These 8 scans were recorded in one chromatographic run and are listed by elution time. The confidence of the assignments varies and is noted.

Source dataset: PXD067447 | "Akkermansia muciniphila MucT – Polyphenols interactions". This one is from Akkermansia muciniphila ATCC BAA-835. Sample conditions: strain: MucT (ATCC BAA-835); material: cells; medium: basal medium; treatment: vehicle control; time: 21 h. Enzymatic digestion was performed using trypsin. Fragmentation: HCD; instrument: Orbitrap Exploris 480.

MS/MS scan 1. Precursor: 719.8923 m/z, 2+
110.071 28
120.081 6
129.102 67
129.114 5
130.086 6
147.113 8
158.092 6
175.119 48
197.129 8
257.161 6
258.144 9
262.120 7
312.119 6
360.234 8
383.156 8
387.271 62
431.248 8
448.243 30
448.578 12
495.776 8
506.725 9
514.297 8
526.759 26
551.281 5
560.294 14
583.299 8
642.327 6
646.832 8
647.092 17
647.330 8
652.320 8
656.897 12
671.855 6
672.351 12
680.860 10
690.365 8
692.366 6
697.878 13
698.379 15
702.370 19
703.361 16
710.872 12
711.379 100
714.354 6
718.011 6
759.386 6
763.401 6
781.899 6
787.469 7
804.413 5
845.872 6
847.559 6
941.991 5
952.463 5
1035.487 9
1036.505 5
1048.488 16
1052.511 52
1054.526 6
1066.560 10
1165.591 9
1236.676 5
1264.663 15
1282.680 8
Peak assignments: {"175.119": "y1", "387.271": "y3", "787.469": "y7", "1282.680": "y12", "652.320": "b6", "1052.511": "b10", "526.759": "b10++", "1165.591": "b11", "583.299": "b11++", "1264.663": "b12", "158.092": "y1-NH3", "257.161": "y2-NH3", "1035.487": "b10-NH3", "129.114": "a1", "1236.676": "a12", "711.379": "prec-NH3++", "110.071": "H immonium"}
Best match: RAGHTEATIDLVR
Match confidence: 0.90
Error: +0.8 ppm; Cleavages seen: 5 of 12; Neutral mass: 1437.770 Da

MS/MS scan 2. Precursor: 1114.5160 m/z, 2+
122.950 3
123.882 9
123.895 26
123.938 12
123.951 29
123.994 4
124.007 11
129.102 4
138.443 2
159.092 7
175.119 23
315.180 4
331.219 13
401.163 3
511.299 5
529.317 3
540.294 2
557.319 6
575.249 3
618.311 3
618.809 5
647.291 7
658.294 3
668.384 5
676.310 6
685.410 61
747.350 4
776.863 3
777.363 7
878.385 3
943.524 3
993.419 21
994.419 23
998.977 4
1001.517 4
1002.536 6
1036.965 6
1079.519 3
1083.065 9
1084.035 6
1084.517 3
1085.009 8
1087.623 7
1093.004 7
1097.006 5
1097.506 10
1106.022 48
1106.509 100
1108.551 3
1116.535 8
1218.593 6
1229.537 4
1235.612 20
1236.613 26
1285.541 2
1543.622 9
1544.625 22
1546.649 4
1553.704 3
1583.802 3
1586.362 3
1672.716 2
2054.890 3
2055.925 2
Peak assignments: {"175.119": "y1", "331.219": "y2", "557.319": "y4", "685.410": "y5", "1235.612": "y10", "618.311": "y10++", "776.863": "y13++", "676.310": "b5", "747.350": "b6", "878.385": "b7", "993.419": "b8", "1543.622": "b13", "540.294": "y4-NH3", "668.384": "y5-NH3", "1218.593": "y10-NH3", "401.163": "b3-H2O", "511.299": "internal KPER", "159.092": "W immonium", "994.419": "b8 isotope", "1236.613": "y10 isotope"}
Best match: MTWKEAMDQYGSDKPERR
Match confidence: 0.90
Error: +1.1 ppm; Cleavages seen: 8 of 17; Neutral mass: 2227.017 Da

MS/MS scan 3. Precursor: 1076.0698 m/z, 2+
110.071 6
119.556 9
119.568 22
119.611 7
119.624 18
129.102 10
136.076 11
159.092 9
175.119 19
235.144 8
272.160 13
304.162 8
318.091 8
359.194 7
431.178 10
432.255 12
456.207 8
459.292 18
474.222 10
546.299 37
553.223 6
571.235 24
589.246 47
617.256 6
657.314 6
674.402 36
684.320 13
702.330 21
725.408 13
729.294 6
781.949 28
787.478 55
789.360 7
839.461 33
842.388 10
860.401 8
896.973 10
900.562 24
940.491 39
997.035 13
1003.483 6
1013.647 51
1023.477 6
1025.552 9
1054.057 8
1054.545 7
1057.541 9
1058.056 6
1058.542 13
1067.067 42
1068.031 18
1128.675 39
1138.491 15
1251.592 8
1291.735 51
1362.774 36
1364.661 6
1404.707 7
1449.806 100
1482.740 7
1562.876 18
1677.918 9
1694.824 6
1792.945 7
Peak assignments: {"175.119": "y1", "304.162": "y2", "432.255": "y3", "546.299": "y4", "787.478": "y6", "900.562": "y7", "1013.647": "y8", "1128.675": "y9", "1291.735": "y10", "1362.774": "y11", "1449.806": "y12", "725.408": "y12++", "781.949": "y13++", "1677.918": "y14", "839.461": "y14++", "1792.945": "y15", "896.973": "y15++", "940.491": "y16++", "997.035": "y17++", "1025.552": "y18++", "272.160": "b3", "359.194": "b4", "474.222": "b5", "589.246": "b6", "702.330": "b7", "789.360": "b8", "860.401": "b9", "1138.491": "b11", "1364.661": "b13", "456.207": "b5-H2O", "571.235": "b6-H2O", "684.320": "b7-H2O", "842.388": "b9-H2O", "1067.067": "prec-H2O++", "318.091": "internal SDD", "431.178": "internal LSDD", "136.076": "Y immonium"}
Best match: TGLSDDISAYDLILKNKER
Match confidence: 0.99
Error: +1.5 ppm; Cleavages seen: 17 of 18; Neutral mass: 2150.125 Da

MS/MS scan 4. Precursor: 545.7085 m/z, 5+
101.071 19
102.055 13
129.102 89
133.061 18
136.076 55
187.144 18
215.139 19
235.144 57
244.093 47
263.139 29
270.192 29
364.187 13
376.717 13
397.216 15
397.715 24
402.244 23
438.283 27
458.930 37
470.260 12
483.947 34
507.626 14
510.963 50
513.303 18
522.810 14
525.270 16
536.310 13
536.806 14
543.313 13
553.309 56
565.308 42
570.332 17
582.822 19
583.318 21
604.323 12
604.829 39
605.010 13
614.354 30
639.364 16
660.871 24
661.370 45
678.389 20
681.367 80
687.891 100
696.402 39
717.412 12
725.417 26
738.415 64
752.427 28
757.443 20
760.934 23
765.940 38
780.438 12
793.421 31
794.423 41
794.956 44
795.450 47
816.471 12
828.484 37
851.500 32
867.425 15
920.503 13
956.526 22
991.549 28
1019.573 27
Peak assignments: {"582.822": "y10++", "639.364": "y11++", "687.891": "y12++", "458.930": "y12+++", "738.415": "y13++", "794.956": "y14++", "851.500": "y15++", "270.192": "b2", "438.283": "b4", "553.309": "b5", "681.367": "b6", "780.438": "b7", "129.102": "y1-H2O", "470.260": "internal DQLL", "101.071": "Q immonium", "102.055": "E immonium", "583.318": "y10++ isotope"}
Best match: RIPADQVDQLLTPIFDREAIKSAK
Match confidence: 0.90
Error: +3.3 ppm; Cleavages seen: 11 of 23; Neutral mass: 2723.506 Da

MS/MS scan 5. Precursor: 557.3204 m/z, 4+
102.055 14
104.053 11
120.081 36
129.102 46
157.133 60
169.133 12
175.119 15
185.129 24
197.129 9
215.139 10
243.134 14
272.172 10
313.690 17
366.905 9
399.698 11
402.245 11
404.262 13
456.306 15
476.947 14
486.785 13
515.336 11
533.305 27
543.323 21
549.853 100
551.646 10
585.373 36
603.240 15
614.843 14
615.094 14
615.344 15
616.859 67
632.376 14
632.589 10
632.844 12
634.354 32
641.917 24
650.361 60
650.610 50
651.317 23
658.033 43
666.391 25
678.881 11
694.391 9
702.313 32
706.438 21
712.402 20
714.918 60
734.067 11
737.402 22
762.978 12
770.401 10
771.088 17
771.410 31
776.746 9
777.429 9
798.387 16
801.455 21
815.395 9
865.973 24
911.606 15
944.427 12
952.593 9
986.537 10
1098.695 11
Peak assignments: {"1098.695": "y10", "549.853": "y10++", "366.905": "y10+++", "585.373": "y11++", "641.917": "y12++", "706.438": "y13++", "762.978": "y14++", "603.240": "b6", "702.313": "b7", "815.395": "b8", "944.427": "b9", "129.102": "y1-H2O", "102.055": "E immonium", "104.053": "M immonium"}
Best match: MTDPSAVLELAPGSILRLSKK
Match confidence: 0.90
Error: +3.2 ppm; Cleavages seen: 6 of 20; Neutral mass: 2225.252 Da

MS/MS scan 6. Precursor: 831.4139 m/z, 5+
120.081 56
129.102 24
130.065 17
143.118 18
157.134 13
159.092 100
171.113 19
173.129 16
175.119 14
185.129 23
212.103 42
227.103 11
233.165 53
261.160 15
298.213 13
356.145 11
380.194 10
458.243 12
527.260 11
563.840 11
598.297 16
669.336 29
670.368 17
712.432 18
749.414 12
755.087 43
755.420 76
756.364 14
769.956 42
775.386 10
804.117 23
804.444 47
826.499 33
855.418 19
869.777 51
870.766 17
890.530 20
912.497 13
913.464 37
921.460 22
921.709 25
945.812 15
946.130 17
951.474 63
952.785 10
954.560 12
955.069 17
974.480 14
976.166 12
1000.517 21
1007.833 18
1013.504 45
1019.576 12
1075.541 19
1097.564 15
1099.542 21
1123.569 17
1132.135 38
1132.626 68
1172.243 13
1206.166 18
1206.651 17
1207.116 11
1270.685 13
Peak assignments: {"175.119": "y1", "1000.517": "y18++", "1097.564": "y20++", "869.777": "y24+++", "913.464": "y25+++", "951.474": "y26+++", "1013.504": "y27+++", "1075.541": "y28+++", "261.160": "b2", "233.165": "a2", "212.103": "internal GGP", "380.194": "internal PNPA", "458.243": "internal PAFAA", "120.081": "F immonium", "159.092": "W immonium"}
Best match: FIPNPAFAAWWNMGNLEGHGGPLSQQQINKMAQMGRR
Match confidence: 0.60
Neutral mass: 4152.033 Da

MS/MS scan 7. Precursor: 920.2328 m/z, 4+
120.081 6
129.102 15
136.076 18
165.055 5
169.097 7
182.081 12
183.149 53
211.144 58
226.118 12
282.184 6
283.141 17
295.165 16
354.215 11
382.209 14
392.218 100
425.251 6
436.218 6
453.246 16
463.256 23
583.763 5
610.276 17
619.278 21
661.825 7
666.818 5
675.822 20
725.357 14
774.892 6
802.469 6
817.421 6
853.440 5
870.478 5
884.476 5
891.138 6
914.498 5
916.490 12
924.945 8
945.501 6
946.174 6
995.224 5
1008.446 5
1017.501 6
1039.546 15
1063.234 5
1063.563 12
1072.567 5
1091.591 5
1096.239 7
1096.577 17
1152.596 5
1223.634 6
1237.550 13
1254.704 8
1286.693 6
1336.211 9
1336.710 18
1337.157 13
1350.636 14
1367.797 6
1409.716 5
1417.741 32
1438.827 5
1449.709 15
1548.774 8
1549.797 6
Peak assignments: {"182.081": "y1", "295.165": "y2", "392.218": "y3", "463.256": "y4", "1008.446": "b8", "583.763": "b10++", "1237.550": "b11", "619.278": "b11++", "1350.636": "b12", "675.822": "b12++", "1449.709": "b13", "725.357": "b13++", "1548.774": "b14", "774.892": "b14++", "924.945": "b17++", "853.440": "b23+++", "1336.211": "b24++", "891.138": "b24+++", "1417.741": "b25++", "945.501": "b25+++", "1039.546": "b28+++", "1072.567": "b29+++", "1096.239": "b30+++", "610.276": "b11-H2O++", "666.818": "b12-H2O++", "1549.797": "b28-H2O++", "169.097": "internal AP", "183.149": "internal PL-CO", "211.144": "internal PL", "226.118": "internal PQ", "282.184": "internal APL", "283.141": "internal PQG", "382.209": "internal PQGV", "453.246": "internal PQGVA", "120.081": "F immonium", "136.076": "Y immonium", "1096.577": "b30+++ isotope", "1336.710": "b24++ isotope"}
Best match: LTDEDRMFGTALVVGNEAIKFHLLYPQGVAPLY
Match confidence: 0.90
Error: +1.6 ppm; Cleavages seen: 15 of 32; Neutral mass: 3676.902 Da

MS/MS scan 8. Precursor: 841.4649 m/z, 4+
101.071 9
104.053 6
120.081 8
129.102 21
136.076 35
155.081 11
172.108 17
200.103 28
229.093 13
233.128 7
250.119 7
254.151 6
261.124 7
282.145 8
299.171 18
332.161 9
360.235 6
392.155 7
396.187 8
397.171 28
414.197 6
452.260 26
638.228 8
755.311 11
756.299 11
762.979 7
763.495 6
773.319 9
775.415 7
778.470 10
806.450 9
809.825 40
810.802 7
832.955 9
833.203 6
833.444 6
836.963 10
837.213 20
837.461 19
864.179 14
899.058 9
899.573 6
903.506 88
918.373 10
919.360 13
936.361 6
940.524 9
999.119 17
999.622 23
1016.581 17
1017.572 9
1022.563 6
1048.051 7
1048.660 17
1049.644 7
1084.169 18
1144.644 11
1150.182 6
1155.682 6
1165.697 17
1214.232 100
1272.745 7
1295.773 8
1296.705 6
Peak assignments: {"360.235": "y3", "806.450": "y7", "903.506": "y8", "452.260": "y8++", "1016.581": "y9", "1144.644": "y10", "1272.745": "y11", "778.470": "y14++", "899.058": "y16++", "999.119": "y18++", "1048.660": "y19++", "1084.169": "y20++", "1165.697": "y21++", "1214.232": "y22++", "809.825": "y22+++", "1295.773": "y23++", "864.179": "y23+++", "200.103": "b2", "299.171": "b3", "414.197": "b4", "773.319": "b7", "129.102": "y1-H2O", "282.145": "b3-NH3", "396.187": "b4-H2O", "397.171": "b4-NH3", "755.311": "b7-H2O", "756.299": "b7-NH3", "918.373": "b8-H2O", "919.360": "b8-NH3", "101.071": "a1", "172.108": "a2", "836.963": "prec-H2O++++", "837.213": "prec-NH3++++", "155.081": "internal PG", "229.093": "internal NN", "233.128": "internal YP-CO", "261.124": "internal YP", "332.161": "internal PYA", "392.155": "internal NNY", "104.053": "M immonium", "120.081": "F immonium", "136.076": "Y immonium", "837.461": "prec-NH3++++ isotope", "999.622": "y18++ isotope"}
Best match: QAVDMNNYPYAVSLLKALVKQLPGFLEGRK
Match confidence: 0.99
Error: +2.5 ppm; Cleavages seen: 17 of 29; Neutral mass: 3361.830 Da